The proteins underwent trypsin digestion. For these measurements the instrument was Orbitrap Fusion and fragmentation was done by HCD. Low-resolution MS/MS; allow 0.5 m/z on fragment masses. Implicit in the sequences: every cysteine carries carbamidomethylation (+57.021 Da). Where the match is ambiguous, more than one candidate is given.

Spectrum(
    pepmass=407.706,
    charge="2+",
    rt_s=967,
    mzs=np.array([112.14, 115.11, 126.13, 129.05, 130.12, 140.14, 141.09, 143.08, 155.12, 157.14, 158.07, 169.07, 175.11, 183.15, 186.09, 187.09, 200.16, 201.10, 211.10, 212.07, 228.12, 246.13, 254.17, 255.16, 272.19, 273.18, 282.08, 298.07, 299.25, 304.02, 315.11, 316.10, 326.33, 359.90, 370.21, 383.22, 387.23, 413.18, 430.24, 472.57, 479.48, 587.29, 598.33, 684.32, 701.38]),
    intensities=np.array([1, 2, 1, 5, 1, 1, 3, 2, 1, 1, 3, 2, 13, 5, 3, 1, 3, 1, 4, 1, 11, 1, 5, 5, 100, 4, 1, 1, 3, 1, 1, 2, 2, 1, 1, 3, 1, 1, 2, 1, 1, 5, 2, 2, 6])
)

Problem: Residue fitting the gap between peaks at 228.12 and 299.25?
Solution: The spacing comes out at 71.13. That corresponds to alanine (A), residue mass 71.04.

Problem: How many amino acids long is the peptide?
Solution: Peptide length = 7 residues.

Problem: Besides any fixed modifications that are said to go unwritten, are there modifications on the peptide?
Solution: No, nothing to report.

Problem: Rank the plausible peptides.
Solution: INAEDPR
Probability correct: 0.99

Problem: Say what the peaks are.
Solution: 272.19 is y2, 175.11 is y1, 228.12 is b2, 701.38 is y6, 255.16 is y2-NH3, 254.17 is y2-H2O, 587.29 is y5, 211.10 is b2-NH3, 200.16 is a2, 299.25 is b3, 158.07 is y1-NH3, 684.32 is y6-NH3

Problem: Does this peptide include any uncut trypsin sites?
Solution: No site was missed.

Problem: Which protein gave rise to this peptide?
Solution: Biotin carboxylase (accC, A0A7Y7QUI6, Sphingomonas sanguinis), residues 340 to 346 (not unique: other genes encoding it, 3).

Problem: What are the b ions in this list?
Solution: b2 and b3.